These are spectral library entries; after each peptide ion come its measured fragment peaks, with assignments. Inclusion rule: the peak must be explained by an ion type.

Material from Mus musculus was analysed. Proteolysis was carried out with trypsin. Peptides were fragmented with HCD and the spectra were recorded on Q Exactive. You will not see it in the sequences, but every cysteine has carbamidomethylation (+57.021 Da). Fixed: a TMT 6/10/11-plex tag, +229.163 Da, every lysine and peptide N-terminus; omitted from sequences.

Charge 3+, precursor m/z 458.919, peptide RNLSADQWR
101.07; 113 = immonium Q
112.09; 197 = immonium R-17
158.09; 309 = y1-17
159.09; 710 = immonium W
175.12; 895 = y1
193.64; 166 = b1^2+
230.17; 252 = intact tag
250.66; 182 = b2^2+
344.17; 122 = y2-17
361.20; 130 = y2
443.75; 1000 = b6^2+
472.23; 110 = y3-17
483.29; 556 = b2-17
489.26; 476 = y3
507.78; 227 = b7^2+
596.37; 155 = b3-17
604.28; 234 = y4
675.32; 237 = y5
762.35; 253 = y6
886.49; 125 = b6
Match confidence: 0.99

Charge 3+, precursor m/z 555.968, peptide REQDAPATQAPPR
175.12; 431 = y1
230.17; 259 = intact tag
258.16; 165 = b2^2+
352.20; 346 = y3-17
369.22; 197 = y3
379.70; 1000 = b4^2+
499.27; 205 = b7^2+
669.37; 181 = y6
740.40; 197 = y7
741.37; 204 = b4-17
758.40; 188 = b4
837.46; 255 = y8
908.49; 261 = y9
Match confidence: 0.99